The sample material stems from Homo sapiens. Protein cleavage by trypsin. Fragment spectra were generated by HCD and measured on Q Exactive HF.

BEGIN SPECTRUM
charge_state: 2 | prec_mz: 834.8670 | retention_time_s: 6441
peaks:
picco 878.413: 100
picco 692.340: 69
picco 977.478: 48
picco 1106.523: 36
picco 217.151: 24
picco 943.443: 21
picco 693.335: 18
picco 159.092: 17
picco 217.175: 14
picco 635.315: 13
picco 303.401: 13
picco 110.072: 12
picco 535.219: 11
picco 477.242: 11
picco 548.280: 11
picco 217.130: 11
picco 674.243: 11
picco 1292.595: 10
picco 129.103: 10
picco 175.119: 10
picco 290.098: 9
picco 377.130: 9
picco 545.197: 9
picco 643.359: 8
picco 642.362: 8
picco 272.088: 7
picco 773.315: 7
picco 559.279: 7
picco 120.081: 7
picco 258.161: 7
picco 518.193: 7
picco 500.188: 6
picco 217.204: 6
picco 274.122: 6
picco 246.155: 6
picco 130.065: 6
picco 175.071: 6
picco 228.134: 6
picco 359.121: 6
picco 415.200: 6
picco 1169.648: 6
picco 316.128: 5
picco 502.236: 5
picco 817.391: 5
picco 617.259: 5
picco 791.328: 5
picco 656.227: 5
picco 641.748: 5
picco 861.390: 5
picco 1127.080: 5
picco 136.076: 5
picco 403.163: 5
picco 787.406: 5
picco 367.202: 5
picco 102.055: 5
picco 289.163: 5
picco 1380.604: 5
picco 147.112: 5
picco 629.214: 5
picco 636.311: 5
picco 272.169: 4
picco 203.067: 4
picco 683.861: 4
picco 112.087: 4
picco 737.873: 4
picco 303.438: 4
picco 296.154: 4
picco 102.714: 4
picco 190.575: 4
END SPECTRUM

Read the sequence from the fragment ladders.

Precursor (2+) at m/z 834.8670: neutral mass 1667.719 Da.

y series from the C-terminal end, starting value H2O + H+ (19.018):
y1 175.119: +156.101 = R
y2 289.163: +114.044 = N
y4 477.242: +188.079 = tentatively G + M, or S + T, order unknown
y5 548.280: +71.038 = A
y6 635.315: +87.035 = S
y7 692.340: +57.025 = G
y8 878.413: +186.073 = W
y9 977.478: +99.065 = V
y10 1106.523: +129.045 = E
y11 1292.595: +186.072 = W
Taking the last y ion from MH+ leaves 376.13 = a stretch of undetermined residues

Beginning at a proton (1.007), read the b ions from the N-terminus:
b2 175.071: +174.064 = tentatively S + S
b3 290.098: +115.027 = D
b4 377.130: +87.032 = S
b? 791.328: +414.198 = a stretch of undetermined residues

From these steps alone: <174.064>DSWEVWGSA<188.079>NR.

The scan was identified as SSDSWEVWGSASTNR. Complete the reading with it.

174.064 = SS (calculated 174.064)
188.079 = ST (calculated 188.080)
The whole peptide comes to 1667.718 Da, against 1667.719 measured.

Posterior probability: 0.99
Assigned peaks: y1 +R 175.12; y2 +N 289.16; y4 +ST 477.24; y5 +A 548.28; y6 +S 635.32; y7 +G 692.34; y8 +W 878.41; y9 +V 977.48; y10 +E 1106.52; y11 +W 1292.60; b2 +SS 175.07; b3 +D 290.10; b4 +S 377.13; b7 +WEV 791.33; y8-NH3 861.39; b3-H2O 272.09; b4-H2O 359.12; b5-H2O 545.20; b6-H2O 674.24; b7-H2O 773.32; int. SD 203.07; int. WE 316.13; int. SWE 403.16; int. WEV 415.20; imm. E 102.06; imm. R-NH3 112.09; imm. W 159.09